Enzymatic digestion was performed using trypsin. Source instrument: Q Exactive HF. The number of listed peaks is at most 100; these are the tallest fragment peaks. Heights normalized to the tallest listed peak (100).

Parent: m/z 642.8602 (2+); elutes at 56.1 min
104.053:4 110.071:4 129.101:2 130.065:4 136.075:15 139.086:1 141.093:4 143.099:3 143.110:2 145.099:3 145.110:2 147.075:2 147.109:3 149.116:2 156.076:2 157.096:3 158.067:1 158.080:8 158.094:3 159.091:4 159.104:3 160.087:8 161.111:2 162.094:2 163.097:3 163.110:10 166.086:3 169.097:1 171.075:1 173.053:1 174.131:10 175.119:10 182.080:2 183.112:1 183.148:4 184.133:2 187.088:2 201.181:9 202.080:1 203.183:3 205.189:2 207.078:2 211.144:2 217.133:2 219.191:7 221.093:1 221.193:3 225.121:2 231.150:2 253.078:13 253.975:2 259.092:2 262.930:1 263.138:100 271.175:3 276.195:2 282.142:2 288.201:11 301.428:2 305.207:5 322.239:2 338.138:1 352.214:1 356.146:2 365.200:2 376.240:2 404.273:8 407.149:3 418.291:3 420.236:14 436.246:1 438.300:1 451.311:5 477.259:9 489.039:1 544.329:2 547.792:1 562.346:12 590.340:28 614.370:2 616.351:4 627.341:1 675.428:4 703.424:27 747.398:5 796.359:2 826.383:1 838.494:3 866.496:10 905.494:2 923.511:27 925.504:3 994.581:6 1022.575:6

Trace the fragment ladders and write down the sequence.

The precursor, m/z 642.8602 with charge state 2+, has neutral mass 1283.706 Da.

b series, N-terminal end first, starting from the mass of a proton (1.007):
b1 420.236: +419.229 = D with the terminal +304.21
b2 477.259: +57.023 = G
b3 590.340: +113.081 = L/I
b4 703.424: +113.084 = L/I
b5 866.496: +163.072 = Y
b6 923.511: +57.015 = G
b7 1022.575: +99.064 = V
Subtract the last b ion from the whole peptide (MH+, less water): 244.13 = perhaps F + P, or L/I + M (order unknown)

So far the sequence reads (+304.21)-DGLLYGV<gap 244.13>, with masses in place of the unread parts. Mass does not tell L from I, so L stands for either.

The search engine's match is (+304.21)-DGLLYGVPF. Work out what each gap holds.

244.13 Da is PF, whose residues add up to 244.121.
Its calculated mass is 1283.707 Da, and the precursor gives 1283.706.

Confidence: 0.99
Matched peaks:
- y1, 166.086
- y2, 263.138
- b1, 420.236
- b2, 477.259
- b3, 590.340
- b4, 703.424
- b5, 866.496
- b6, 923.511
- b7, 1022.575
- b6-H2O, 905.494
- a3, 562.346
- a4, 675.428
- a5, 838.494
- a7, 994.581
- int. GV-CO, 129.101
- int. GV, 157.096
- int. YG, 221.093
- immonium Y, 136.075